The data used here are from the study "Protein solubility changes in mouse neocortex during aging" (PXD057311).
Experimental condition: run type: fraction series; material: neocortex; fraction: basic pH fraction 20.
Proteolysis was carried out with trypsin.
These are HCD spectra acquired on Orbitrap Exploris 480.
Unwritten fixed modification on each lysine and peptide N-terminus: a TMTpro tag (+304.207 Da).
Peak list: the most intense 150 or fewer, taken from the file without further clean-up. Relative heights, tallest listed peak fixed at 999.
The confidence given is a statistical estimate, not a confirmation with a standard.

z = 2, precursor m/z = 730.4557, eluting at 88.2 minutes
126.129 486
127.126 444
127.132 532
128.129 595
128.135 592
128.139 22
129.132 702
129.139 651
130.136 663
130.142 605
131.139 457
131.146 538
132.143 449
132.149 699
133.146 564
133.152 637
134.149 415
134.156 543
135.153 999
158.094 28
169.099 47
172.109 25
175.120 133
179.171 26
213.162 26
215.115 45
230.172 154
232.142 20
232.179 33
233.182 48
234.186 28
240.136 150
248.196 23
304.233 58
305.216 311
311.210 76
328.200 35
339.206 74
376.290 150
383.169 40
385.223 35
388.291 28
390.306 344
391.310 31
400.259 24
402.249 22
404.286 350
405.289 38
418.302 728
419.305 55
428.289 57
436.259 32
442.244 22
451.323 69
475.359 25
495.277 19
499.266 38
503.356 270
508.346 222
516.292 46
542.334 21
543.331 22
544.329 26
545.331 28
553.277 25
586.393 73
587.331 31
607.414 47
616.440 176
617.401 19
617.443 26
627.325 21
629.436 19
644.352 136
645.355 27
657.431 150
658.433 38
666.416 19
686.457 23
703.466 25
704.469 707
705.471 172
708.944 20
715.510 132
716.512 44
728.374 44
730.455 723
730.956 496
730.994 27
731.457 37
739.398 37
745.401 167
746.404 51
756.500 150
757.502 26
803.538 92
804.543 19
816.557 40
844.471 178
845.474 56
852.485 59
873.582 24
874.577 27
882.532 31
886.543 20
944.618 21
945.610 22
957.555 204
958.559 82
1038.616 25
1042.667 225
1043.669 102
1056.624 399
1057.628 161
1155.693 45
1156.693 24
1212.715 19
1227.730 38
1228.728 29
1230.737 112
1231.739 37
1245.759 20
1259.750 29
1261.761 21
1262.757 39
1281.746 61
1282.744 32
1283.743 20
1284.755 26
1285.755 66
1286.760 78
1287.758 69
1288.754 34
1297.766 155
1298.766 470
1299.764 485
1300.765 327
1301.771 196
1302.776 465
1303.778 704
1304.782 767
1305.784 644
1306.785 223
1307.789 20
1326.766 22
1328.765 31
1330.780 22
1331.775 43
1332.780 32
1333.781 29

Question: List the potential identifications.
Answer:
1. VVLVTGAGGGLGR - very strong

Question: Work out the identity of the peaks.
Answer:
mz,ion
126.129,tag reporter
127.126,tag reporter
127.132,tag reporter
128.129,tag reporter
128.135,tag reporter
128.139,tag reporter
129.132,tag reporter
129.139,tag reporter
130.136,tag reporter
130.142,tag reporter
131.139,tag reporter
131.146,tag reporter
132.143,tag reporter
132.149,tag reporter
133.146,tag reporter
133.152,tag reporter
134.149,tag reporter
134.156,tag reporter
135.153,tag reporter
158.094,y1-NH3
175.120,y1
215.115,y2-NH3
232.142,y2
305.216,cleaved tag
328.200,y3-NH3
376.290,a1
385.223,y4-NH3
402.249,y4
404.286,b1
405.289,b1 M+1
442.244,y5-NH3
475.359,a2
499.266,y6-NH3
503.356,b2
516.292,y6
587.331,y7
616.440,b3
617.443,b3 M+1
627.325,y8-NH3
644.352,y8
645.355,y8 M+1
715.510,b4
716.512,b4 M+1
728.374,y9-NH3
730.455,precursor++
730.956,precursor++ M+1
731.457,precursor++ M+2
745.401,y9
746.404,y9 M+1
816.557,b5
844.471,y10
845.474,y10 M+1
873.582,b6
944.618,b7
957.555,y11
958.559,y11 M+1
1038.616,y12-H2O
1056.624,y12
1057.628,y12 M+1

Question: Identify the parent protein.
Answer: Peroxisomal multifunctional enzyme type 2 (Hsd17b4, P51660), residues 11 to 23.

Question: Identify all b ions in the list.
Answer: b1, b2, b3, b4, b5, b6 and b7.

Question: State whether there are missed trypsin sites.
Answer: Zero.

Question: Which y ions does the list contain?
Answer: y1, y2, y4, y6, y7, y8, y9, y10, y11 and y12.